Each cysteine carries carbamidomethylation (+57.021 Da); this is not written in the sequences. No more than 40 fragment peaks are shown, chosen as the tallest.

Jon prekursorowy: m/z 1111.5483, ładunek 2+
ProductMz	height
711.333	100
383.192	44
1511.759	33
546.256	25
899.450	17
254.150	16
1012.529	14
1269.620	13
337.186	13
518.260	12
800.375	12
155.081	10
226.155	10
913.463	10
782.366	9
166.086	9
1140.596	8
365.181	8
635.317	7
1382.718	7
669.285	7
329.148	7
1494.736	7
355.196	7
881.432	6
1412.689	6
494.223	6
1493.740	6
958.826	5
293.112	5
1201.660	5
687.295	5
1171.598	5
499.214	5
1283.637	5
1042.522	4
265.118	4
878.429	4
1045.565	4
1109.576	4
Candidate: VPGDQTSTIIQELEPGVEYF 90%
Protein: Tenascin (TNC, P24821); Position in protein: 670-689; Taxon: Homo sapiens; Termini: one end was not made by the enzyme; Order not fixed by the main ion series: V1-G3, D4-I9, P15-E18
Ion assignments:
166.086: y1
329.148: y2
711.333: y6
254.150: b3
899.450: b9
1012.529: b10
1140.596: b11
1269.620: b12
1382.718: b13
1511.759: b14
881.432: b9-H2O
1493.740: b14-H2O
1494.736: b14-NH3
226.155: a3
155.081: int PG
265.118: int EY-CO
293.112: int EY
383.192: int EPGV
499.214: int PGDQT
546.256: int PGVEY

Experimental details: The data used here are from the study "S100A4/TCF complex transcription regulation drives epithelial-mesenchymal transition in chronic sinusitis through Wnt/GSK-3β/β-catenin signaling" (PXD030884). The sample was obtained from Homo sapiens. Tissue proteins digested in solution with trypsin after DTT reduction and iodoacetamide alkylation, C18 cleanup; EASY-nLC 1000 C18 nanoLC, 90 min gradient, Q Exactive Plus Orbitrap, data-dependent top-10 HCD, label-free MaxQuant quantification. The sample: material: nasal mucosa tissue; clinical group: chronic rhinosinusitis. Cleaved with trypsin. Ions fragmented via HCD.